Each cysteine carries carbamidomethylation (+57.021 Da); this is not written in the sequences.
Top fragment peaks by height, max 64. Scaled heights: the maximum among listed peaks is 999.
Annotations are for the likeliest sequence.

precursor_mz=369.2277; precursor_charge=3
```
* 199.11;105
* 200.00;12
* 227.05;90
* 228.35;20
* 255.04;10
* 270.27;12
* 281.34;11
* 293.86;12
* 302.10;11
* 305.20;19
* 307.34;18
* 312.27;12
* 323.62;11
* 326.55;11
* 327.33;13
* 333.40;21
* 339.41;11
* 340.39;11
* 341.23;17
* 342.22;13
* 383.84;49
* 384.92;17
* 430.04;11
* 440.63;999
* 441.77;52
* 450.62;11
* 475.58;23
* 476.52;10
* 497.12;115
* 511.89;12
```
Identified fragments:
440.63,y7^2
497.12,y8^2
199.11,a2 or b3^2
227.05,b2
ID: ILK(+42.01)SFK(+42.01)ASK
Estimated probability: 0.75
Other contenders: ILK(+42.01)SFKASK(+42.01), probability 0.10
Localization is not certain.

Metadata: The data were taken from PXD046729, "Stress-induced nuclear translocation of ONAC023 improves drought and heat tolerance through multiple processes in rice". organism=Oryza sativa. The study asks how the rice NAC transcription factor ONAC023 is moved into the nucleus under drought and heat stress. Anti-FLAG immunoprecipitation followed by mass spectrometry was done on seedlings of a line overexpressing FLAG-tagged ONAC023 and on wild-type seedlings, after drought or heat stress, in two repeats, to find interacting proteins. Sample conditions: strain: Zhonghua 11 (japonica); material: seedlings; extract: anti-FLAG immunoprecipitation, in-gel trypsin digest. MS instrument: LTQ Orbitrap Velos. Fragments were measured at unit resolution, so match them within 0.5 m/z.